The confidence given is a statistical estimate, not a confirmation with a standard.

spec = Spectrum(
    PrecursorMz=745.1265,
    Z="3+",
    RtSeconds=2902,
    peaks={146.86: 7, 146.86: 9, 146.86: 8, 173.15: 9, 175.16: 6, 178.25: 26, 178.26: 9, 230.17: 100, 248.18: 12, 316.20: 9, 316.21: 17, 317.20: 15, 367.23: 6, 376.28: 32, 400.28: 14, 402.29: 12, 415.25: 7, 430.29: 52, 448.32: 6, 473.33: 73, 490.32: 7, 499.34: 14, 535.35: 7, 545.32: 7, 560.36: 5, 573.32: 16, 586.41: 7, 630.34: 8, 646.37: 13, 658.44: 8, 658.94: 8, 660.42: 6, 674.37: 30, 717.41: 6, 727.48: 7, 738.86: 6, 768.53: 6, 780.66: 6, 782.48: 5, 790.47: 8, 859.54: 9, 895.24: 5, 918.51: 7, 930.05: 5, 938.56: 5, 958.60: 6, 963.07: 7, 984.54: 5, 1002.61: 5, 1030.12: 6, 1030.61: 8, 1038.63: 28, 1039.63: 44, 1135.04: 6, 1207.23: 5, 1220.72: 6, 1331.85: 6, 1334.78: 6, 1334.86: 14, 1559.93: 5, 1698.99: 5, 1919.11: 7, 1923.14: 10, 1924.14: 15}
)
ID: (tmt)-SK(tmt)GQVK(tmt)EEGINK(tmt) (0.99)
Mods: a TMT 6/10/11-plex tag on the N-terminus, a TMT 6/10/11-plex tag on K2, a TMT 6/10/11-plex tag on K6 and a TMT 6/10/11-plex tag on K12 | Elemental formula: C87[13C]16H177N21[15N]4O28 | Mass error: -1.6 ppm | Intensity explained: 24% | From protein: Poly [ADP-ribose] polymerase 1 (PARP1, P09874) | Location: 507-518 | Organism: Homo sapiens | Measured neutral mass: 2232.358 Da | Residues whose order the peaks leave open: G3-Q4, G9-I10
Assignments: whole tag at 230.17, y(1) at 376.28, b(1) at 317.20, b(4) at 859.54, b(6)(2+) M+1 at 658.94, b(6)(2+) at 658.44, y(2) at 490.32, y(6) at 918.51, b(5) at 958.60, y(4) at 660.42, y(10) at 1559.93

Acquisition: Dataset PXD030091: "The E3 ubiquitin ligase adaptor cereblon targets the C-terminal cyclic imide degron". The study's record names Homo sapiens and Bos taurus. Recorded for this sample: strain: HEK293T; material: cultured cells; extract: tryptic peptides, high-pH reversed-phase fraction; fraction: 14. The proteins were cleaved with trypsin. MS/MS on Orbitrap Fusion Lumos, fragmentation by HCD.